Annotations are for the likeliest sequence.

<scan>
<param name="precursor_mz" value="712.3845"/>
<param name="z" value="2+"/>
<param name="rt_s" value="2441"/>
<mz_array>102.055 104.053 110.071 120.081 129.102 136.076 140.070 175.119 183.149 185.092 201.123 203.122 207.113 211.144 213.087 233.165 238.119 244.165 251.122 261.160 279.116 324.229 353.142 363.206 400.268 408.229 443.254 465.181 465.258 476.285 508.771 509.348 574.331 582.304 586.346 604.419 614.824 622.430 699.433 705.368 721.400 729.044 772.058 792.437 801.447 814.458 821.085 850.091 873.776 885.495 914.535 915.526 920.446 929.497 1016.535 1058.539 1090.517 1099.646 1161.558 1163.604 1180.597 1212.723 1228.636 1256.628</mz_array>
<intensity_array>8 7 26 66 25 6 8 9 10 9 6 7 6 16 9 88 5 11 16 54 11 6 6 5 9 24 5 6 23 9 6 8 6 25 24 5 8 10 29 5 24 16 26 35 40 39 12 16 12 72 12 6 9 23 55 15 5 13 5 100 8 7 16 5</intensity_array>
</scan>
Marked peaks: immonium M = 104.05; immonium F = 120.08; y_1-H2O = 129.10; a_2 = 233.17; y_2 = 244.17; int. FM-CO = 251.12; b_2 = 261.16; int. FM = 279.12; y_3 = 400.27; b_3 = 408.23; y_7²⁺ = 443.25; int. FMAD = 465.18; y_8²⁺ = 508.77; y_9²⁺ = 582.30; y_4 = 586.35; y_5 = 699.43; y_6 = 814.46; y_7 = 885.50; y_8 = 1016.54; y_9 = 1163.60; b_9 = 1180.60
Best candidate: FIFMADIWRPK, 0.99
Modifications: none | Formula: C70H102N16O14S | Calculated mass: 1422.7482 Da | Backbone bonds with an ion: 8 of 10 | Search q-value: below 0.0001 | Precursor neutral mass: 1422.754 Da | Order not shown by the fragments: F1-I2, P10-K11
Probably mixed in: ETASFEALRPSSDMVGLEHAFNLATR, 4+, precursor 713.11. Ions: y_1 = 175.12; y_5 = 574.33; y_6 = 721.40; y_7 = 792.44; y_8 = 929.50; y_9 = 1058.54; y_11 = 1228.64

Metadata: The origin of the sample is Akkermansia muciniphila ATCC BAA-835. Experimental condition: strain: MucT (ATCC BAA-835); material: cells; medium: basal medium; treatment: vehicle control; time: 12 h. Proteins were digested with trypsin. Spectra from Orbitrap Exploris 480, fragmentation method HCD.